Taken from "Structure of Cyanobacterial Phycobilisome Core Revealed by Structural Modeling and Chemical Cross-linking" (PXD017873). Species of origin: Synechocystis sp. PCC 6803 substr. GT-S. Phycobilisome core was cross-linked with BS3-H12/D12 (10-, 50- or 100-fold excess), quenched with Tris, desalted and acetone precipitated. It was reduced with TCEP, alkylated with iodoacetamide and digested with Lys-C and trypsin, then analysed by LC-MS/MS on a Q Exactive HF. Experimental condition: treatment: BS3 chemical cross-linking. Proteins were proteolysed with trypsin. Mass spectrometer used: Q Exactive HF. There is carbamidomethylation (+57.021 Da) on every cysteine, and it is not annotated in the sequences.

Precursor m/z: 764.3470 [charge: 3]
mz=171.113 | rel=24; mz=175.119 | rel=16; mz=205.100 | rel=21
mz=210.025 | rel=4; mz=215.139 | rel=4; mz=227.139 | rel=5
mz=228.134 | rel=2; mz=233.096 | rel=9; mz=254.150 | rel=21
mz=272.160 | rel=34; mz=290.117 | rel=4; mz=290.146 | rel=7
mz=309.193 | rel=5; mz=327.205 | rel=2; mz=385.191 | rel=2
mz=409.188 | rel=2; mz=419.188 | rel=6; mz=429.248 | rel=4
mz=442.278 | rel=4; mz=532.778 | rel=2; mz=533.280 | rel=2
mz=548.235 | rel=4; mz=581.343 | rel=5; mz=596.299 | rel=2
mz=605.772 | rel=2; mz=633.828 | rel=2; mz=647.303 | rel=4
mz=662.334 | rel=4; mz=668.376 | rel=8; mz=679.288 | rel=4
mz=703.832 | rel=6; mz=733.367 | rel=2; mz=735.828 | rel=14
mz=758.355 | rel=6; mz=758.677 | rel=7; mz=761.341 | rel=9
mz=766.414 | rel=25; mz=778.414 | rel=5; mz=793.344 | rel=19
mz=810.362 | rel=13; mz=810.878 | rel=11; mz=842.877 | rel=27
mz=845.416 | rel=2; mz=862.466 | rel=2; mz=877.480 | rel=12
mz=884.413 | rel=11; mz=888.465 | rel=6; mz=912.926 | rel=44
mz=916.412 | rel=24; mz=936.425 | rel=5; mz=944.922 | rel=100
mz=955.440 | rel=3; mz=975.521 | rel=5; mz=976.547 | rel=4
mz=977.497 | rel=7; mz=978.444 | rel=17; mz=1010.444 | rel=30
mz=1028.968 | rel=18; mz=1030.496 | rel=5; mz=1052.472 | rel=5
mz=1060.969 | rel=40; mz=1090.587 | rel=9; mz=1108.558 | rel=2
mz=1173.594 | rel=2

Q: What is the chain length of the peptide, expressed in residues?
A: It has 19 residues.

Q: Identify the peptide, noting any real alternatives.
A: GITMGFVDLM[Oxidation]REDYVEEDR, probability 99%

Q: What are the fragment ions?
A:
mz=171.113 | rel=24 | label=b2; mz=175.119 | rel=16 | label=y1; mz=205.100 | rel=21 | label=TM-CO internal
mz=210.025 | rel=4 | label=none; mz=215.139 | rel=4 | label=IT internal; mz=227.139 | rel=5 | label=none
mz=228.134 | rel=2 | label=none; mz=233.096 | rel=9 | label=TM internal; mz=254.150 | rel=21 | label=b3-H2O
mz=272.160 | rel=34 | label=b3; mz=290.117 | rel=4 | label=TMG internal; mz=290.146 | rel=7 | label=y2
mz=309.193 | rel=5 | label=none; mz=327.205 | rel=2 | label=none; mz=385.191 | rel=2 | label=b4-H2O
mz=409.188 | rel=2 | label=none; mz=419.188 | rel=6 | label=y3; mz=429.248 | rel=4 | label=none
mz=442.278 | rel=4 | label=none; mz=532.778 | rel=2 | label=none; mz=533.280 | rel=2 | label=none
mz=548.235 | rel=4 | label=y4; mz=581.343 | rel=5 | label=none; mz=596.299 | rel=2 | label=none
mz=605.772 | rel=2 | label=y9++; mz=633.828 | rel=2 | label=none; mz=647.303 | rel=4 | label=y5
mz=662.334 | rel=4 | label=none; mz=668.376 | rel=8 | label=none; mz=679.288 | rel=4 | label=y10++
mz=703.832 | rel=6 | label=y11-CH4SO++; mz=733.367 | rel=2 | label=none; mz=735.828 | rel=14 | label=y11++
mz=758.355 | rel=6 | label=none; mz=758.677 | rel=7 | label=p-NH3+++; mz=761.341 | rel=9 | label=y12-CH4SO++
mz=766.414 | rel=25 | label=none; mz=778.414 | rel=5 | label=none; mz=793.344 | rel=19 | label=y12++
mz=810.362 | rel=13 | label=y6; mz=810.878 | rel=11 | label=y13-CH4SO++; mz=842.877 | rel=27 | label=y13++
mz=845.416 | rel=2 | label=none; mz=862.466 | rel=2 | label=none; mz=877.480 | rel=12 | label=none
mz=884.413 | rel=11 | label=y14-CH4SO++; mz=888.465 | rel=6 | label=none; mz=912.926 | rel=44 | label=y15-CH4SO++
mz=916.412 | rel=24 | label=y14++; mz=936.425 | rel=5 | label=none; mz=944.922 | rel=100 | label=y15++
mz=955.440 | rel=3 | label=none; mz=975.521 | rel=5 | label=none; mz=976.547 | rel=4 | label=none
mz=977.497 | rel=7 | label=none; mz=978.444 | rel=17 | label=y16-CH4SO++; mz=1010.444 | rel=30 | label=y16++
mz=1028.968 | rel=18 | label=y17-CH4SO++; mz=1030.496 | rel=5 | label=none; mz=1052.472 | rel=5 | label=none
mz=1060.969 | rel=40 | label=y17++; mz=1090.587 | rel=9 | label=none; mz=1108.558 | rel=2 | label=none
mz=1173.594 | rel=2 | label=none

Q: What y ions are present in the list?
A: y1, y2, y3, y4, y5, y6, y9, y10, y11, y12, y13, y14, y15, y16 and y17.

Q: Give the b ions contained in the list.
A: b2 and b3.

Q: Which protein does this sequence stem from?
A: Ribulose bisphosphate carboxylase large chain (cbbL, P54205), residues 335 to 353.